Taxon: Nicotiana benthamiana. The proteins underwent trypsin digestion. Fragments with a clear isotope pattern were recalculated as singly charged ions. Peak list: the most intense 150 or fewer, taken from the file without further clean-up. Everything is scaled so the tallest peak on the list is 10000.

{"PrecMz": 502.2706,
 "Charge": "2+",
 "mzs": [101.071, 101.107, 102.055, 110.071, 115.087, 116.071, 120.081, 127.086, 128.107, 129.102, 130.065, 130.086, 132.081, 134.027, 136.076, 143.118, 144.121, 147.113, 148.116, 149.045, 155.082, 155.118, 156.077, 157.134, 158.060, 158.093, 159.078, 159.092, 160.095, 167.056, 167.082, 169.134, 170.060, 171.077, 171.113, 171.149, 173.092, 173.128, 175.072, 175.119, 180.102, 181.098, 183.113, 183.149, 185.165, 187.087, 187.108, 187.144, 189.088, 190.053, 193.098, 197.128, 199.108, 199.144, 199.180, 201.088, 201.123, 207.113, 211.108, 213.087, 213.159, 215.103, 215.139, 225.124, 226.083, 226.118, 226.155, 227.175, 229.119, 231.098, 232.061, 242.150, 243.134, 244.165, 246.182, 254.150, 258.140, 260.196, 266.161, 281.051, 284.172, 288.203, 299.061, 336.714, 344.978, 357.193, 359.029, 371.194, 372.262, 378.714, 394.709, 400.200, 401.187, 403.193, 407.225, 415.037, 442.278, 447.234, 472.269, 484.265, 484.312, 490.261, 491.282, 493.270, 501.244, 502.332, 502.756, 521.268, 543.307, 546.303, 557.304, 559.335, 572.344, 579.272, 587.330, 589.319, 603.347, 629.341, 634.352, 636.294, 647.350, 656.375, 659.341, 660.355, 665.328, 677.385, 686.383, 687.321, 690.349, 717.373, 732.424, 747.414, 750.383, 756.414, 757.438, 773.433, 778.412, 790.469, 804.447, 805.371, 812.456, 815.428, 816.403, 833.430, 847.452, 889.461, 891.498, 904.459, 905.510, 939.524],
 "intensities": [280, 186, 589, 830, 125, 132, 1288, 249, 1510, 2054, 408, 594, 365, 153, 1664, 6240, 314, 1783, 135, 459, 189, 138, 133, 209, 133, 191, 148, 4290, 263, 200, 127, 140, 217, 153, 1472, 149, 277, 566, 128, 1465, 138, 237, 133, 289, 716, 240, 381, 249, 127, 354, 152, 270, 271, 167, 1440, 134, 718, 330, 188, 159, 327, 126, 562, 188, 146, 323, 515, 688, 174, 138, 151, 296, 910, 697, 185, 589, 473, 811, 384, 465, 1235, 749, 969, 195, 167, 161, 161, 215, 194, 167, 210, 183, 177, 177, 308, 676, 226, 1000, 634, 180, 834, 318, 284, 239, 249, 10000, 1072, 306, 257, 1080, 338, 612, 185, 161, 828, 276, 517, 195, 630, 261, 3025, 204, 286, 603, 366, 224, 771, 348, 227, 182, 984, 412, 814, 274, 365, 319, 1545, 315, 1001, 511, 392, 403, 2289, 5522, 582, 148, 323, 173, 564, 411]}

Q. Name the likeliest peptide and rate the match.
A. GIWTVYHK (99%)

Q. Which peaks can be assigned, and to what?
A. 147.113 (y1 +K); 284.172 (y2 +H); 447.234 (y3 +Y); 546.303 (y4 +V); 647.350 (y5 +T); 833.430 (y6 +W); 171.113 (b2 +GI); 357.193 (b3 +W); 557.304 (b5 +TV); 129.102 (y1-H2O); 130.086 (y1-NH3); 266.161 (y2-H2O); 629.341 (y5-H2O); 816.403 (y6-NH3); 143.118 (a2); 493.270 (precursor-H2O²⁺); 173.128 (internal-TV-CO); 183.113 (internal-TV-H2O); 201.123 (internal-TV); 400.200 (internal-VYH); 501.244 (internal-TVYH); 101.107 (imm(K)); 110.071 (imm(H)); 136.076 (imm(Y)); 159.092 (imm(W)); 144.121 (a2 isotope); 148.116 (y1 isotope); 160.095 (imm(W) isotope)